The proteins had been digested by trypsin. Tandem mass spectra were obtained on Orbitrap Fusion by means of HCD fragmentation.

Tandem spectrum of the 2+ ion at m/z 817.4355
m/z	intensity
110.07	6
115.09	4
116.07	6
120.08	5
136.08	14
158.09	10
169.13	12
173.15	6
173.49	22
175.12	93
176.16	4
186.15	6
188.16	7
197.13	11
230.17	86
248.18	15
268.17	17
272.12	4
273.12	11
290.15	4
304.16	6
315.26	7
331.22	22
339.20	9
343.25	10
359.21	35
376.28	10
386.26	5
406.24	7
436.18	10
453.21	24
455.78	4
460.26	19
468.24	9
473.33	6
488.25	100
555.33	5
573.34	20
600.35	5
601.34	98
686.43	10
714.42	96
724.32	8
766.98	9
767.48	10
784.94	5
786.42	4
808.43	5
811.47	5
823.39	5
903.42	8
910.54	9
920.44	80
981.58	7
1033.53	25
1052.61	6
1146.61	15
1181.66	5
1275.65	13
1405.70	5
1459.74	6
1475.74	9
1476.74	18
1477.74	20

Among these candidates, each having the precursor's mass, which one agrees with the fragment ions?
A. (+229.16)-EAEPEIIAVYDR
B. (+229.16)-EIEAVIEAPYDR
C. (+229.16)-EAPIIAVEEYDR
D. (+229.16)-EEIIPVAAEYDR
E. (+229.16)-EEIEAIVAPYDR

The answer is (+229.16)-EEIIPVAAEYDR, option D. b and y ions matched in the spectrum: 7 for A, 9 for B, 8 for C, 19 for D and 11 for E.

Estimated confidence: 0.99
Matched peaks:
immonium Y	136.08
y(1)-NH3	158.09
PV-CO internal	169.13
y(1)	175.12
PV internal	197.13
intact tag	230.17
PVA internal	268.17
AAE internal	272.12
y(2)-NH3	273.12
y(2)	290.15
a(1)	331.22
PVAA internal	339.20
b(1)	359.21
y(3)-NH3	436.18
y(3)	453.21
a(2)	460.26
PVAAE internal	468.24
b(2)	488.25
a(3)	573.34
b(3)	601.34
a(4)	686.43
b(4)	714.42
y(6)	724.32
precursor-H2O²⁺	808.43
b(5)	811.47
y(7)	823.39
y(8)-NH3	903.42
b(6)	910.54
y(8)	920.44
b(7)	981.58
y(9)	1033.53
b(8)	1052.61
y(10)	1146.61
b(9)	1181.66
y(11)	1275.65
b(11)	1459.74